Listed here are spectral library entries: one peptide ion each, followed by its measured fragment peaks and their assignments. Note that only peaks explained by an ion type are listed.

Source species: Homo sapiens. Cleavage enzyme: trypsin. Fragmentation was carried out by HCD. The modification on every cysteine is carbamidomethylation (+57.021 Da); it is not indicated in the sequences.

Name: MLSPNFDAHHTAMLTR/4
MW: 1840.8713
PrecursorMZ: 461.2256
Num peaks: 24
104.053 56 M immonium
110.072 33 H immonium
120.081 49 F immonium
157.097 18 internal SP-28
175.119 16 y1
185.092 12 internal SP
201.123 12 internal LS
212.103 17 internal PN
217.137 100 a2
245.132 15 b2
389.251 18 y3
415.221 16 y7^2+
483.750 16 y8^2+
504.245 36 y13^3+
519.270 14 y9^2+
520.291 25 y4
576.783 27 y10^2+
591.328 19 y5
650.318 31 y11^2+
692.376 30 y6
698.334 13 y12-18^2+
707.338 35 y12^2+
755.865 24 y13^2+
829.435 37 y7
Estimated probability: 99%

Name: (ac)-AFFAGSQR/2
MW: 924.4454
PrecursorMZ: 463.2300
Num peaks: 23
120.081 36 F immonium
158.091 1 y1-17
175.119 7 y1
191.117 3 internal FA-28
219.113 3 internal FA
233.128 66 a2
243.112 4 b2-18
261.123 28 b2
267.149 6 internal FF-28
286.153 1 y2-17
295.145 2 internal FF
303.175 1 y2
333.170 2 y6^2+
390.210 3 y3
408.190 4 b3
430.199 1 y4-17
447.230 31 y4
501.243 2 y5-17
518.268 63 y5
647.330 1 y6-18
648.313 3 y6-17
665.336 100 y6
812.402 11 y7
Estimated probability: 99%